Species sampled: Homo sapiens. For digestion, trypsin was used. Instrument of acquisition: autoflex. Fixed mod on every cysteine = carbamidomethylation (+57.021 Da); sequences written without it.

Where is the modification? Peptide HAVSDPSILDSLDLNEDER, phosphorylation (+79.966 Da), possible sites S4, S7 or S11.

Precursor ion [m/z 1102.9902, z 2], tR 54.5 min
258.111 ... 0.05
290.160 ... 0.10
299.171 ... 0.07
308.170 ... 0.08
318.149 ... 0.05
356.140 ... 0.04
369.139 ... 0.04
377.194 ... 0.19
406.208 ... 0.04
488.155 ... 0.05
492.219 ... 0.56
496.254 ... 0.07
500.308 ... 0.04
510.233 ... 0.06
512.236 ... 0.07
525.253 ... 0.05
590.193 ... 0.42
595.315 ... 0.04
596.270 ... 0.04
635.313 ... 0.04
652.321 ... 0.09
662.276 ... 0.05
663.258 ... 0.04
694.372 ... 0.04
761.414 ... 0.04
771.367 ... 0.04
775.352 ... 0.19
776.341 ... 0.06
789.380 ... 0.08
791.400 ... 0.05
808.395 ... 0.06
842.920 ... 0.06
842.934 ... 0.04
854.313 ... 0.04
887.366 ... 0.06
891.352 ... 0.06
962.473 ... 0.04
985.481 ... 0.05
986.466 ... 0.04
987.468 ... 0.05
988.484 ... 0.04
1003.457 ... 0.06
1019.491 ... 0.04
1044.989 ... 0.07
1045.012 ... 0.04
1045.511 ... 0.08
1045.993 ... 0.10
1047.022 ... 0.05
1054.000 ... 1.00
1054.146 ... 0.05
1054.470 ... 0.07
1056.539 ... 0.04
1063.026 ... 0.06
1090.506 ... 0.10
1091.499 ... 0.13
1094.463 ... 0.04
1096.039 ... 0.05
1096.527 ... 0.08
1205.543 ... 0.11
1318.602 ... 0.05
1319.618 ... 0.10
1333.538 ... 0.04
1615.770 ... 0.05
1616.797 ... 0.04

The site that agrees with b5 at 590.193, y14++ at 808.395 and y14 at 1615.770 is S4 and not S7. A fit to b5 at 590.193, y9 at 1090.506 and y10 at 1205.543 is obtained with S4 and not with S11. The site of modification is S4; the peptide is HAVS(+79.97)DPSILDSLDLNEDER.

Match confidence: confident
Peak assignments:
| m/z | ion |
|---|---|
| 290.160 | b3-H2O |
| 308.170 | b3 |
| 377.194 | b4-H3PO4 |
| 492.219 | b5-H3PO4 |
| 590.193 | b5 |
| 662.276 | y5 |
| 775.352 | y6 |
| 789.380 | b8-H3PO4 |
| 808.395 | y14++ |
| 887.366 | b8 |
| 985.481 | y18-H3PO4++ |
| 1003.457 | y8 |
| 1054.000 | p-H3PO4++ |
| 1090.506 | y9 |
| 1094.463 | p-NH3++ |
| 1205.543 | y10 |
| 1318.602 | y11 |
| 1615.770 | y14 |